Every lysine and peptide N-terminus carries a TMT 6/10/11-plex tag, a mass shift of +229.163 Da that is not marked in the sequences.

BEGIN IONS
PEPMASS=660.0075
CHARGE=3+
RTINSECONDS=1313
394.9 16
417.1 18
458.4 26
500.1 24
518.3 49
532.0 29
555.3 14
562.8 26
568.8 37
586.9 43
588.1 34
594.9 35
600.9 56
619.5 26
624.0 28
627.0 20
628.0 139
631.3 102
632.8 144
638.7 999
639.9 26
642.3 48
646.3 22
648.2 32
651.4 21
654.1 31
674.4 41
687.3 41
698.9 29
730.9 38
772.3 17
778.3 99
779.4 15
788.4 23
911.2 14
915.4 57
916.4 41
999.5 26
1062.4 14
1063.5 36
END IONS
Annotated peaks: 518.3 [y5]; 631.3 [y6]; 778.3 [y7]; 915.4 [y8]; 1062.4 [y9]; 646.3 [y11++]; 687.3 [b5]; 788.4 [b6]; 1063.5 [b8]; 600.9 [b9++]; 674.4 [b10++]; 730.9 [b11++]; 779.4 [y7 13C]
Leading candidate: DAATVTQM[Oxidation]HFLTGQGR
Reliability: confident, 99%
Lower-ranked matches: n/a
Elemental formula: C81[13C]4H137N24[15N]O27S; Theoretical neutral mass: 1976.9941 Da; Explained intensity: 23%; Bonds covered: 7 of 15; Protein match: Lethal(2) giant larvae protein homolog 1 (LLGL1, Q15334); Location: 74-89; Taxon: Homo sapiens; Observed mass: 1977.001 Da

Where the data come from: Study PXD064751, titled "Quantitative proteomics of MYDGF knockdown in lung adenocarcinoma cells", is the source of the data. This one is from Homo sapiens. Enzyme: trypsin. Instrument and fragmentation method: Orbitrap Fusion Lumos, CID. The fragment scans are low resolution (about ±0.5 m/z).